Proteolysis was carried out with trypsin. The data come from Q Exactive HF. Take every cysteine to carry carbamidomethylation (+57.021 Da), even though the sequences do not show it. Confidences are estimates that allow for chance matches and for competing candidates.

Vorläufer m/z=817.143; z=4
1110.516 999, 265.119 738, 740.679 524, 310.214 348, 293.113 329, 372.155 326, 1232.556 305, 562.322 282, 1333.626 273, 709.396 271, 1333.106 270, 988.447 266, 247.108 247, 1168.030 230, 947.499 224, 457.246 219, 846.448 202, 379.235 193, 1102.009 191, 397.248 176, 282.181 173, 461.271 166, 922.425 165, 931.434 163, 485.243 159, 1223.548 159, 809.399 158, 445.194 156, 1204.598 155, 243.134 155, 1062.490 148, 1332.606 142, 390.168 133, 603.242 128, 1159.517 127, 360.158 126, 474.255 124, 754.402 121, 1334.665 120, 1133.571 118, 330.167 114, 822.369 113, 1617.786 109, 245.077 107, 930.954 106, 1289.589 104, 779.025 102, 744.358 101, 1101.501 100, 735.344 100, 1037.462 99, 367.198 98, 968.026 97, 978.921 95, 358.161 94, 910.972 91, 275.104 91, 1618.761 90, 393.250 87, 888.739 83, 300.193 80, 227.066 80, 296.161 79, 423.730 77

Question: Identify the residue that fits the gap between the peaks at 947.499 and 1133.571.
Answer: A residue mass of 186.079, that of tryptophan (W), matches the observed gap of 186.072.

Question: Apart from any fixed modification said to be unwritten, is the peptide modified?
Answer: No modification to report.

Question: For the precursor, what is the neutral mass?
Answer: It is 3264.543 Da, since (m/z − 1.00728) × 4 gives that value.

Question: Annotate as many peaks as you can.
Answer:
- int ED-H2O, 227.066
- int IE, 243.134
- int ED, 245.077
- a2, 265.119
- b2-H2O, 275.104
- int IVS-H2O, 282.181
- b2, 293.113
- int IVS, 300.193
- int PIV, 310.214
- int SIE, 330.167
- int IED, 358.161
- int DPF, 360.158
- b3-H2O, 372.155
- b3, 390.168
- int PIVS, 397.248
- y7(2+), 423.730
- int SIED, 445.194
- y4, 461.271
- y8(2+), 474.255
- b4-H2O, 485.243
- y5, 562.322
- int PFDQD, 603.242
- y6, 709.396
- y18(3+), 740.679
- y19(3+), 779.025
- y13(2+), 809.399
- y7, 846.448
- y22(3+), 888.739
- y15-NH3(2+), 922.425
- y15(2+), 930.954
- y8, 947.499
- y16(2+), 988.447
- y18-H2O(2+), 1101.501
- y18-NH3(2+), 1102.009
- y18(2+), 1110.516
- y9, 1133.571
- y19-NH3(2+), 1159.517
- y19(2+), 1168.030
- y10, 1204.598
- y20-H2O(2+), 1223.548
- y20(2+), 1232.556
- y22(2+), 1332.606
- y22(2+) M+1, 1333.106
- y13, 1617.786

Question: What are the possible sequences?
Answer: EYPIVSIEDPFDQDHFEAWTHFTSQVK
Reliability: firm

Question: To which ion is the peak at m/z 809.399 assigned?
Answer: The ion at m/z 809.399 is y13(2+), corresponding to the last 13 residues (HFEAWTHFTSQVK), charge 2+.

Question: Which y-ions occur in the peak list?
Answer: y4, y5, y6, y7, y8, y9, y10, y13, y15, y16, y18, y19, y20 and y22.

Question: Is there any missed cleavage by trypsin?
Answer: No missed sites.